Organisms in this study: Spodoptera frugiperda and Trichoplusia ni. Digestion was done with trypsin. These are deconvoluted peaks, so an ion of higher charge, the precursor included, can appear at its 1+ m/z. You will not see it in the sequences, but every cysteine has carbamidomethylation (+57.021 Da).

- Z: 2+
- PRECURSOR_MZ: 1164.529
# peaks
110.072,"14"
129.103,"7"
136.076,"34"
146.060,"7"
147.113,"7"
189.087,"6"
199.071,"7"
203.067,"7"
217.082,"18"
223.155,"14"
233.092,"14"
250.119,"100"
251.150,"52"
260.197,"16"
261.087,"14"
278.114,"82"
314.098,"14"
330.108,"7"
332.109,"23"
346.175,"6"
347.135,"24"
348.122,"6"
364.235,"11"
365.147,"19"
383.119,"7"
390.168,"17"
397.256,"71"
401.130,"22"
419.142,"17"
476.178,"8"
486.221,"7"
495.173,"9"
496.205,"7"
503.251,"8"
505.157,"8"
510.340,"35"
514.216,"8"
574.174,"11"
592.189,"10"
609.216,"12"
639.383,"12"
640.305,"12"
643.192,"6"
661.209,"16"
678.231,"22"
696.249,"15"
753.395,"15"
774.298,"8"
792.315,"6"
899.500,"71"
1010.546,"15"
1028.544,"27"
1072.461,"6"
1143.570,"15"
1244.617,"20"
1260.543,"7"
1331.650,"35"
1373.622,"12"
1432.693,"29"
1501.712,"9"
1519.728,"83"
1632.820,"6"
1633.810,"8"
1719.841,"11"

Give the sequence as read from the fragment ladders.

A precursor at m/z 1164.529 with charge 2+ means a neutral mass of 2327.043 Da.

The y-ion series, read from the C-terminus, with a start of 19.018 (water plus a proton):
y1 147.113: +128.095 = K
y2 260.197: +113.084 = L/I
y3 397.256: +137.059 = H
y4 510.340: +113.084 = L/I
y5 639.383: +129.043 = E
y7 899.500: +260.117 = a gap that fits L/I + M(+15.99), or P + Y (order open)
y8 1028.544: +129.044 = E
y9 1143.570: +115.026 = D
y10 1244.617: +101.047 = T
y11 1331.650: +87.033 = S
y12 1432.693: +101.043 = T
y13 1519.728: +87.035 = S
y14 1632.820: +113.092 = L/I
y15 1719.841: +87.021 = S
MH+ - last y ion: 608.21 = an open gap

b fragments, read from the N-terminus, starting with one proton (1.007):
b2 278.114: +277.107 = a gap that fits N + Y (order open)
b3 365.147: +87.033 = S
b5 609.216: +244.069 = a gap that fits D + E, or M(+15.99) + P (order open)
b6 696.249: +87.033 = S

These singly charged ions give only part of the sequence: <gap 277.107>S<gap 244.069>SLSTSTDE<gap 260.117>ELHLK. L = Leu or Ile.

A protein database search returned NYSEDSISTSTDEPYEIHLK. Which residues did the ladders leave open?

- NY: calculated 277.106, observed 277.107
- ED: calculated 244.070, observed 244.069
- PY: calculated 260.116, observed 260.117
Peptide mass: 2327.044 Da (calculated).

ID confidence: very strong, 99%
Peak identities:
  250.12 a2
  1519.73 y13
  278.11 b2
  899.50 y7
  397.26 y3
  251.15 internal IH
  1331.65 y11
  510.34 y4
  136.08 Y immonium
  1432.69 y12
  1028.54 y8
  347.14 b3-H2O
  332.11 internal SED
  678.23 b6-H2O
  1244.62 y10
  365.15 b3
  217.08 internal SE
  419.14 internal SEDS
  390.17 internal EPY
  260.20 y2
  696.25 b6
  1143.57 y9
  753.40 internal PYEIHL
  110.07 H immonium
  314.10 internal SED-H2O
  261.09 b2-NH3
  223.16 internal IH-CO
  609.22 b5
  639.38 y5
  364.24 internal IHL
  1719.84 y15
  592.19 b5-NH3
  1501.71 y13-H2O
  495.17 internal YSED
  1633.81 y14 iso1
  476.18 b4-H2O
  503.25 internal PYEI
  203.07 internal DS
  147.11 y1
  129.10 y1-H2O
  199.07 internal SE-H2O
  189.09 internal ST
  348.12 b3-NH3
  1632.82 y14